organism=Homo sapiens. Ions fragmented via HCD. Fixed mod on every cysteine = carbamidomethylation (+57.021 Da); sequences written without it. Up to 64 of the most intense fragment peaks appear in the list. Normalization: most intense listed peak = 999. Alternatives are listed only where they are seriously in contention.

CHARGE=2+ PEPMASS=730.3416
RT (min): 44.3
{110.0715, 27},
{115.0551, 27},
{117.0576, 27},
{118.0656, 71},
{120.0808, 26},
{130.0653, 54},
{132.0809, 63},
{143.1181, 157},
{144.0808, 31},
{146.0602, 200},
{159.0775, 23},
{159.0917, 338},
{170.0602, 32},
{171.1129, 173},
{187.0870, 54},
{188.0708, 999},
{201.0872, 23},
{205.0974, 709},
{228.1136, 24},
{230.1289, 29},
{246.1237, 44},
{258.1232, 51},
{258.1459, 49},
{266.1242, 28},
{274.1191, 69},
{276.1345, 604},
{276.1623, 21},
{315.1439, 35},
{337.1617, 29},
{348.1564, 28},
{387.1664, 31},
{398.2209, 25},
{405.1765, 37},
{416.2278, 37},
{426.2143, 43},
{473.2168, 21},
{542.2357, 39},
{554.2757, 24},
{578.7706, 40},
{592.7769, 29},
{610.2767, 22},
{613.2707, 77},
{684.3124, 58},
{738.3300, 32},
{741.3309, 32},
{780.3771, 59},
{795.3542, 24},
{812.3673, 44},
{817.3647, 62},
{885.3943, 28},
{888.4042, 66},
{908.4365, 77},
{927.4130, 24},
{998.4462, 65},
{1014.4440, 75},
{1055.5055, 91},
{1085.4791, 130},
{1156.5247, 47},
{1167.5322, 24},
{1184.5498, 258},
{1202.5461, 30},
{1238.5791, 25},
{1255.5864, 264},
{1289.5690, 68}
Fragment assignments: 205.10 (y1), 276.13 (y2), 405.18 (y3), 817.36 (y6), 888.40 (y7), 1202.55 (y9), 1289.57 (y10), 171.11 (b2), 258.15 (b3), 780.38 (b7), 908.44 (b8), 1055.51 (b9), 1184.55 (b10), 592.78 (b10++), 1255.59 (b11), 187.09 (y1-H2O), 258.12 (y2-H2O), 387.17 (y3-H2O), 998.45 (y8-H2O), 426.21 (b4-H2O), 554.28 (b5-H2O), 1167.53 (b10-NH3), 143.12 (a2), 159.08 (int(AS)), 201.09 (int(EA)), 246.12 (int(SW-CO)), 266.12 (int(HQ)), 274.12 (int(SW)), 315.14 (int(WQ)), 337.16 (int(QAH)), 348.16 (int(FEA)), 473.22 (int(ASWQ)), 542.24 (int(HQFE)), 110.07 (immonium H), 120.08 (immonium F), 159.09 (immonium W)
Peptide matches:
1. VASWQAHQFEAW (prob. 99%)
Modified residues: none; Molecular formula: C69H90N18O18; Intensity explained: 62%; Backbone bonds with an ion: 9 of 11; Source protein: Diphthine methyltransferase (DPH7, Q9BTV6); Position in protein: 188-199; Taxon: Homo sapiens; Stretches of unproven order: V1-A2, W4-Q5